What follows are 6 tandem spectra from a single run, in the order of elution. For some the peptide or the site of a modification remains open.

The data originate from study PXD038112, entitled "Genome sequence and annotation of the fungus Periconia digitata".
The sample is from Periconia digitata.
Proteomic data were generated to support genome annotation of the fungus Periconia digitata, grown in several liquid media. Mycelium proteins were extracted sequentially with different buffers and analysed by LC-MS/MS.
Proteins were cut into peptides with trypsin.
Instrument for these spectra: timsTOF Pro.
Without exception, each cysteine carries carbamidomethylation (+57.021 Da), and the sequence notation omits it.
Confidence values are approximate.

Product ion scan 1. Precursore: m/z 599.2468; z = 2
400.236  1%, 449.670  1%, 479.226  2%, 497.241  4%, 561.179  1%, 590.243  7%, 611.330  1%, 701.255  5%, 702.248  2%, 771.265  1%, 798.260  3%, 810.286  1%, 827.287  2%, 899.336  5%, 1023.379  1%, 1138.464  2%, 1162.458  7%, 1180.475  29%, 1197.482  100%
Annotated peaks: nothing assigned
Best hit: not identified

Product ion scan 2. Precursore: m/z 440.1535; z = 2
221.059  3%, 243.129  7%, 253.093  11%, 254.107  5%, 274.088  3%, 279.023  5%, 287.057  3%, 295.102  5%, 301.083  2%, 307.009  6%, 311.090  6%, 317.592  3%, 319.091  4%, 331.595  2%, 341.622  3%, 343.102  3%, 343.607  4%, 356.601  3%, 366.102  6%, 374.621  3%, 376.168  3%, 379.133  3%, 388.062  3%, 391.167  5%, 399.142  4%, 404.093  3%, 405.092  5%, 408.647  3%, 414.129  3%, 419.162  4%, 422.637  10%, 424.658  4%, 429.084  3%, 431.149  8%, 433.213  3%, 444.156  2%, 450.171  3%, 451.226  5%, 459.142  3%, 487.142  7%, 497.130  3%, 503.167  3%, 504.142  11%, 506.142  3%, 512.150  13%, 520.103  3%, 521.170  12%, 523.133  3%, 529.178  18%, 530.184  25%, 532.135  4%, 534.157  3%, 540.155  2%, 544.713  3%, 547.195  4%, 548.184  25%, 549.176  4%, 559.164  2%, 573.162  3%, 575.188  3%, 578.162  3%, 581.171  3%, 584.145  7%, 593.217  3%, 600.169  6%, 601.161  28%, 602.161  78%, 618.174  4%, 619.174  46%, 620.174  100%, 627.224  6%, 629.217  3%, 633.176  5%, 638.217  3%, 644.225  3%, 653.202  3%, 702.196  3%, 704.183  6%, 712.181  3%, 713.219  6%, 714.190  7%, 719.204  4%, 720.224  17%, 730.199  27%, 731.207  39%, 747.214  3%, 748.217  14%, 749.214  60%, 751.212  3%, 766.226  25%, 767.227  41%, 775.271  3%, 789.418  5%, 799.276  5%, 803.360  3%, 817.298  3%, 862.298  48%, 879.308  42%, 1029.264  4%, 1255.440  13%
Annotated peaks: 429.084 y3, 627.224 y5, 253.093 b2, 451.226 b4, 619.174 b5, 748.217 b6, 433.213 b4-H2O, 601.161 b5-H2O, 301.083 b5-H2O 2+, 730.199 b6-H2O, 720.224 a6, 431.149 p-H2O 2+, 879.308 p
Best hit: DHVVDEL and an iron(III) ion in place of three protons (+52.911 Da), position not fixed by the fragments
Reliability: 0.90

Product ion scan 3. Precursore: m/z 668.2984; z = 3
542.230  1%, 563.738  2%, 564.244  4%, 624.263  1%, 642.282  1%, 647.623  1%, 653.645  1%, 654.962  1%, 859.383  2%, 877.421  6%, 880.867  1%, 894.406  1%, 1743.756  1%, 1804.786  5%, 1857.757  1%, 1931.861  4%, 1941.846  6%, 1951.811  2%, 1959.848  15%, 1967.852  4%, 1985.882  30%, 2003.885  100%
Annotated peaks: nothing assigned
Best hit: unassigned

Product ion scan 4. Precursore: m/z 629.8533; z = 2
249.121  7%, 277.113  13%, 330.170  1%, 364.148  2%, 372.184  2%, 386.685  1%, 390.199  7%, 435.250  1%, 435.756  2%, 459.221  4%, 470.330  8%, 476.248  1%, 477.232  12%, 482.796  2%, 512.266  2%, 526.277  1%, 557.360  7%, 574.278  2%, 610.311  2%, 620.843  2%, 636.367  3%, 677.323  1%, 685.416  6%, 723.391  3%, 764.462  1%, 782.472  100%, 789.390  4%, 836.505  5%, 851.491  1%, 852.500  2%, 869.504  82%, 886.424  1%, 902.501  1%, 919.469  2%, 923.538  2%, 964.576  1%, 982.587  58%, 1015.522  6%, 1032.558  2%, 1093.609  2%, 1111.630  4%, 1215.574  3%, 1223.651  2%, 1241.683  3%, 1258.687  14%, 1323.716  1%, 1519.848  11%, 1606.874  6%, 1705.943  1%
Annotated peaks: 470.330 y4, 557.360 y5, 685.416 y6, 782.472 y7, 869.504 y8, 435.250 y8 2+, 982.587 y9, 1111.630 y10, 277.113 b2, 390.199 b3, 477.232 b4, 574.278 b5, 886.424 b8, 764.462 y7-H2O, 851.491 y8-H2O, 964.576 y9-H2O, 482.796 y9-H2O 2+, 1093.609 y10-H2O, 372.184 b3-H2O, 459.221 b4-H2O, 249.121 a2, 620.843 p-H2O 2+, 1258.687 p, 636.367 internal-PQSPII
Best hit: FEISPQSPIIK
Reliability: 0.99
PTMs: none | Elemental formula: C59H95N13O17 | Explained intensity: 83% | Bonds covered: 8 of 10 | Specificity: one end was not made by the enzyme

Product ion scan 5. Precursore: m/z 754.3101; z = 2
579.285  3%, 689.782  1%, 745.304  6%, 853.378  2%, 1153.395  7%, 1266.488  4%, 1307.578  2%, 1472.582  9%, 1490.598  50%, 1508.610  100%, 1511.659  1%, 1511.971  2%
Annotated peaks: nothing assigned
Best hit: not identified

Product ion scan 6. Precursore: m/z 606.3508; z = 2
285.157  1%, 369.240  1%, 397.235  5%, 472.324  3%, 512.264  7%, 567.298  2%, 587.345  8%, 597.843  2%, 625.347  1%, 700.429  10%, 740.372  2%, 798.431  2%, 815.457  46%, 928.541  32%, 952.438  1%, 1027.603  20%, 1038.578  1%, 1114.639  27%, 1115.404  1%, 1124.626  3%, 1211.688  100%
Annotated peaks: 472.324 y4, 587.345 y5, 700.429 y6, 815.457 y7, 928.541 y8, 1027.603 y9, 1114.639 y10, 397.235 b4, 512.264 b5, 625.347 b6, 740.372 b7, 798.431 y7-NH3, 597.843 p-NH3 2+, 1211.688 p
Best hit: PSVIDIDALLR
Reliability: 0.99
PTMs: none | Elemental formula: C54H94N14O17 | Explained intensity: 96% | Bonds covered: 7 of 10